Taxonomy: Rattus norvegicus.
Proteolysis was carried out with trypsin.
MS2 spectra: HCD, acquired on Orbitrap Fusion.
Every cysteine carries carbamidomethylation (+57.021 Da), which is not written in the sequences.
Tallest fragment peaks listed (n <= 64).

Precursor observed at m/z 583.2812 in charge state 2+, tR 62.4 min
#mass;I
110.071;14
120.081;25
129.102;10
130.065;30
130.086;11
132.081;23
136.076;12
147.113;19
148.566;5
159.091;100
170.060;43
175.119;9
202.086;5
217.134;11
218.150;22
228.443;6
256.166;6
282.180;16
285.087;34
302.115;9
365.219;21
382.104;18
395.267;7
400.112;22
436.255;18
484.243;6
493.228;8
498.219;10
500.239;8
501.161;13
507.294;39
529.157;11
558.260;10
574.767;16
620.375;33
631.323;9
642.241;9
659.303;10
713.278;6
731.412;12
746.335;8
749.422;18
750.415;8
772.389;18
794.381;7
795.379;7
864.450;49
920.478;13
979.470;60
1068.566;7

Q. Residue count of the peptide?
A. Length: 10 residues.

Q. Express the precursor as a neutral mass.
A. M = (m/z − 1.00728) × 2 = 1164.548 Da.

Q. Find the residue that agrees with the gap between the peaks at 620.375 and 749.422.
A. Peak-to-peak difference 129.047; matches glutamate (E), residue mass 129.043.

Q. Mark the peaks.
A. y1 147.113, y2 218.150, y3 365.219, y4 436.255, y5 507.294, y6 620.375, y7 749.422, y8 864.450, y9 979.470, b2 302.115, y1-H2O 129.102, y1-NH3 130.086, y7-H2O 731.412, precursor-NH3^2+ 574.767, int. LAA 256.166, imm. F 120.081, imm. W 159.091

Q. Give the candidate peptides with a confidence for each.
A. WDDELAAFAK
Reliability: firm